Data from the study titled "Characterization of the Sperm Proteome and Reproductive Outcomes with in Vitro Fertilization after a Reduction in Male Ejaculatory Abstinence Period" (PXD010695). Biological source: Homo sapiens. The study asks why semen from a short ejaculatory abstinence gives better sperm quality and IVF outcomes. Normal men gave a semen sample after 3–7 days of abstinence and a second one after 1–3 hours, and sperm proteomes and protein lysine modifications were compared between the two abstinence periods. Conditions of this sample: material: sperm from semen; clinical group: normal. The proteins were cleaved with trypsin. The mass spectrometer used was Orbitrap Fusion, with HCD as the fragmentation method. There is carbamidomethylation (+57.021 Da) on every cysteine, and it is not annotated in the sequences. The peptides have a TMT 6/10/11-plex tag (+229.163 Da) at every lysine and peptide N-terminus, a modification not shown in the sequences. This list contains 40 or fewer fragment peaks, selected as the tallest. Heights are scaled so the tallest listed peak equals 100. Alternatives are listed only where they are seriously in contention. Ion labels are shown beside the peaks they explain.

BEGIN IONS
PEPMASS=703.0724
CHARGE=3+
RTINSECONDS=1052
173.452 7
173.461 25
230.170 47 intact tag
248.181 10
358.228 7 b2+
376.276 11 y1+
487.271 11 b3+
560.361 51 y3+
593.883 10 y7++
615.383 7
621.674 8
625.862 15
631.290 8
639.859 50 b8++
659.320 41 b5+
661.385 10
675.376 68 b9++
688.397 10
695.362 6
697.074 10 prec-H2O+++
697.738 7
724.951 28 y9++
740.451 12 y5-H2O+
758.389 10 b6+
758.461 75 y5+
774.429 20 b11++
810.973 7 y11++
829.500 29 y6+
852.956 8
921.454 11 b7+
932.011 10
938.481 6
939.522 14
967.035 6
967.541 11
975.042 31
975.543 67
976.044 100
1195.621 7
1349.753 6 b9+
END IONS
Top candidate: GAEGDVYKAPTPSK (confidence 0.99)
Formula: C86[13C]12H158N19[15N]3O28 | Monoisotopic mass: 2106.1930 Da | Backbone bonds with an ion: 9 of 13